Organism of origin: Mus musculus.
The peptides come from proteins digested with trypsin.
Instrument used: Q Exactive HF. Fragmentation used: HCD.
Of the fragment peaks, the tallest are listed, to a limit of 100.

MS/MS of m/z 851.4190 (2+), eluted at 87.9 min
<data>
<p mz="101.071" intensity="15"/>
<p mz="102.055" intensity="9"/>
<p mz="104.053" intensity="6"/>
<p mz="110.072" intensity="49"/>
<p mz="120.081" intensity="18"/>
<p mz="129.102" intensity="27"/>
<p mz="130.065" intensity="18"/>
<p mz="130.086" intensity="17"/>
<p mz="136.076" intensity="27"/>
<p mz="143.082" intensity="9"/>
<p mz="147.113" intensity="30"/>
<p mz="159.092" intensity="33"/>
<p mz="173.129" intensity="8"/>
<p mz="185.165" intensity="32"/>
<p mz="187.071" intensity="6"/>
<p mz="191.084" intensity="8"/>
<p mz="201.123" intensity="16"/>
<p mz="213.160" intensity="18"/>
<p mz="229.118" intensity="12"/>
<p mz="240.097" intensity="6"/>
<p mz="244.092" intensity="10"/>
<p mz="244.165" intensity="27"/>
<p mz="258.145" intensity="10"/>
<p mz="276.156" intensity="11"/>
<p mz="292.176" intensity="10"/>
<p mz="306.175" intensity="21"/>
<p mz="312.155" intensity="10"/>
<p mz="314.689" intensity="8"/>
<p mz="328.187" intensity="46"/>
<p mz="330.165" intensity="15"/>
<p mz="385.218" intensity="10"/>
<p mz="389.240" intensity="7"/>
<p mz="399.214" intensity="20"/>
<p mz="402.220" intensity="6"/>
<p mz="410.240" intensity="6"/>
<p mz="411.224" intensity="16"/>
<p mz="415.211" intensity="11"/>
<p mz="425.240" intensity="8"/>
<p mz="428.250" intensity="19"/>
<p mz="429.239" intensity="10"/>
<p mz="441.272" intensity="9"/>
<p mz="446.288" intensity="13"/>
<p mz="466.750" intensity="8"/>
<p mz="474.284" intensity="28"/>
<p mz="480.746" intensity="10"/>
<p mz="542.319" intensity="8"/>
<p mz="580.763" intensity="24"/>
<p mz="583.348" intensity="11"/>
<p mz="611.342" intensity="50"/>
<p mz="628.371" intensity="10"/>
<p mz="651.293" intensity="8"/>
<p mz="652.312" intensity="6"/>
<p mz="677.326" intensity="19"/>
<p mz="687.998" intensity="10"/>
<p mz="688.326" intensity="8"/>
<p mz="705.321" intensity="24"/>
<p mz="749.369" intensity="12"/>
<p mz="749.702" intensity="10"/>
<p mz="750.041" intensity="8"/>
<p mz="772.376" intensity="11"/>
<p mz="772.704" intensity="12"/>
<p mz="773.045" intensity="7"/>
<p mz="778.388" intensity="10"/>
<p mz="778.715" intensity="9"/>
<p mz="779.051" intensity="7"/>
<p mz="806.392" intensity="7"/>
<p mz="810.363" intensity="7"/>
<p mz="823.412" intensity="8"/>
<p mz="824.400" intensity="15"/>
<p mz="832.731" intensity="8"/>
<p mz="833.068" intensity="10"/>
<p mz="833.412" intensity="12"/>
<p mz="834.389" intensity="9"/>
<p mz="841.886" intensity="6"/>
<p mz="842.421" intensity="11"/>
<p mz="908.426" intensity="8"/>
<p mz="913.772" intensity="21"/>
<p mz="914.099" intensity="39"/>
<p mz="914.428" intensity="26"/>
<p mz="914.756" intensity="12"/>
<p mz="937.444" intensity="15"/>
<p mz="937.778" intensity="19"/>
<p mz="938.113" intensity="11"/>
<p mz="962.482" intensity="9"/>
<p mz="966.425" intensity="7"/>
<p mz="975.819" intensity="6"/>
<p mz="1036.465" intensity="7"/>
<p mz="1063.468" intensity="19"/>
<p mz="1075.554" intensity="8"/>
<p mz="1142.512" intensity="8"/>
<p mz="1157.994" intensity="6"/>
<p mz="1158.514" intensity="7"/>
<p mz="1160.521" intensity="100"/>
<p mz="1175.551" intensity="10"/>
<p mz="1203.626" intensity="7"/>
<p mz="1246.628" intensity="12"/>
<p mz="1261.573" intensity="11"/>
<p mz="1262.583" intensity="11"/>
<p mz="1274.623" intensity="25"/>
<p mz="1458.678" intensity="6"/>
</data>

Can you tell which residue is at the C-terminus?
The residue is lysine (K).

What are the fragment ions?
y1 +K	147.113
y5	651.293
y8 +PWE	1063.468
y9 +P	1160.521
y9²⁺	580.763
y10 +T	1261.573
b2 +VI	213.160
b3 +D	328.187
b4 +L	441.272
b5 +T	542.319
y1-H2O	129.102
y1-NH3	130.086
y9-H2O	1142.512
a2	185.165
p-H2O²⁺	842.421
internal-DLT-H2O	312.155
internal-DLT	330.165
internal-PPWEHY	810.363
immonium E	102.055
immonium H	110.072
immonium Y	136.076
immonium W	159.092
y10 isotope	1262.583

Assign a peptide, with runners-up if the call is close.
VIDLTPPWEHYCTK, almost certain

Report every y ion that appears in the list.
y1, y5, y8, y9 and y10.

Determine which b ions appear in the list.
b2, b3, b4 and b5.

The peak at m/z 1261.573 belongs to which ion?
m/z 1261.573 is assigned as y10, that is, the last 10 residues (TPPWEHYCTK), charge 1+.

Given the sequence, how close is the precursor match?
We calculate m/z 851.4189, so the error is +0.1 ppm.